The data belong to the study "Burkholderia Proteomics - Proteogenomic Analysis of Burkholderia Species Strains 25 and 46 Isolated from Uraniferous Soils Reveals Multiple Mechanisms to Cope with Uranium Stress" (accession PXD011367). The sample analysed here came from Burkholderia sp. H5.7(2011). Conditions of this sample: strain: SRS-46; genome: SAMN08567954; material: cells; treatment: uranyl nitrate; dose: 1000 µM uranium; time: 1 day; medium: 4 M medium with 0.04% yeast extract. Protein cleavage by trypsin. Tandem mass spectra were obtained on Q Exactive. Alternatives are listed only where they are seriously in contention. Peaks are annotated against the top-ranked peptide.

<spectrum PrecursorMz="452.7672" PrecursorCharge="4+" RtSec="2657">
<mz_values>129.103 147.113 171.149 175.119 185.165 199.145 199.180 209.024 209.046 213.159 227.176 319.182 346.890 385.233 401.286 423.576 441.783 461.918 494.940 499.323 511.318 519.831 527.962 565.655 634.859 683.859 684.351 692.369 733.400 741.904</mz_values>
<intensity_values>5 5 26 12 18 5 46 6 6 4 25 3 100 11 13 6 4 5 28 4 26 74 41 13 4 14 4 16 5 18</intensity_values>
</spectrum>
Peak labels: 346.890 y8 3+; 519.831 y8 2+; 199.180 a2; 527.962 y13 3+; 494.940 y12 3+; 511.318 y8-NH3 2+; 171.149 int(VV-CO); 227.176 b2; 185.165 int(LV-CO); 741.904 y12 2+; 692.369 y11 2+; 683.859 y11-NH3 2+; 565.655 y14 3+; 401.286 y3; 175.119 y1; 385.233 y9 3+; 423.576 y10 3+; 199.145 int(VV); 733.400 y12-NH3 2+; 461.918 y11 3+; 213.159 int(LV); 634.859 y10 2+
Putative peptide: ILVVDDDPRLRDLLR (prob. 99%)
Calculated monoisotopic mass: 1807.0316 Da | Error: +4.5 ppm | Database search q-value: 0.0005 | Neutral mass: 1807.040 Da | Stretches of unproven order: P8-D12